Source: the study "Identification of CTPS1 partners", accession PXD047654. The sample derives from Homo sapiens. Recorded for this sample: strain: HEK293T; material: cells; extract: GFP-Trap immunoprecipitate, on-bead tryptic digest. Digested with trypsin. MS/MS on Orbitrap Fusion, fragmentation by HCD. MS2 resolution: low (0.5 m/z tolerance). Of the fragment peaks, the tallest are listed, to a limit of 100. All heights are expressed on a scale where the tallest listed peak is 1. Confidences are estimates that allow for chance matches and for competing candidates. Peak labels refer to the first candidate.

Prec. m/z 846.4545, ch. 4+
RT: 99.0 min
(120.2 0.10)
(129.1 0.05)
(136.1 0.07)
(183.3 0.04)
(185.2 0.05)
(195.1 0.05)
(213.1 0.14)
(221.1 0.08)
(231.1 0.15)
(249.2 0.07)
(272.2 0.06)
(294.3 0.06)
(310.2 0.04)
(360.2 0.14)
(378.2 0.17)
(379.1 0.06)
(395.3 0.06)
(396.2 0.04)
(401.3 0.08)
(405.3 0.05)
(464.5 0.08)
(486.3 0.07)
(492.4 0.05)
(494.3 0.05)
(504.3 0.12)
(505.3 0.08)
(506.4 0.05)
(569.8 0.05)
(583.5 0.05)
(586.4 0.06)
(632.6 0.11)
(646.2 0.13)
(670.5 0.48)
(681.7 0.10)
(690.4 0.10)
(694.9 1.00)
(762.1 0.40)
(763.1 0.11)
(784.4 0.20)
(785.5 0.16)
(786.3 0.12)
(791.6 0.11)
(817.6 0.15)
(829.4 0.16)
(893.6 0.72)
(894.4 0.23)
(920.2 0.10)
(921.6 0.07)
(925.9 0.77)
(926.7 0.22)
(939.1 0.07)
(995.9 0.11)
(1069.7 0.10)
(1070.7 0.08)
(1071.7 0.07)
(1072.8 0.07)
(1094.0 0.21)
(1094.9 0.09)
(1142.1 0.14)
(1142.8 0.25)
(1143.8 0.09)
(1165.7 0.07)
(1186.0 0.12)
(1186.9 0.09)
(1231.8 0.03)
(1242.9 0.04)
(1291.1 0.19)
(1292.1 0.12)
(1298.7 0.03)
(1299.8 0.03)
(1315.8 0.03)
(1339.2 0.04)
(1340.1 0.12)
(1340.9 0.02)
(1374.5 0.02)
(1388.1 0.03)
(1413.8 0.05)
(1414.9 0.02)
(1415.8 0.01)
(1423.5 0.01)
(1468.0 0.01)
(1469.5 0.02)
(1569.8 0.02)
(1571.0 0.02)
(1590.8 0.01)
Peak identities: y2 294.3; y4 504.3; y5 632.6; y7 817.6; y10 1165.7; y10^2 583.5; y12 1413.8; y14 1569.8; y15^3 569.8; y17^2 939.1; y18^2 995.9; y20^2 1094.0; y21^2 1142.1; y21^3 762.1; y22^2 1186.0; y24^2 1291.1; y25^2 1339.2; y25^3 893.6; y26^2 1388.1; y26^3 925.9; b2 249.2; y1-18 129.1; y4-18 486.3; b2-18 231.1; b3-18 378.2; b7-18 784.4; b16-18^2 829.4; a2 221.1; Imm-F 120.2; Imm-Y 136.1; y12 M+1 1414.9; y14 M+1 1571.0
ID: FTFPDPPPLSPPVLGLHGVTFGYQGQKPLFK selected as M+1
Conf.: 0.60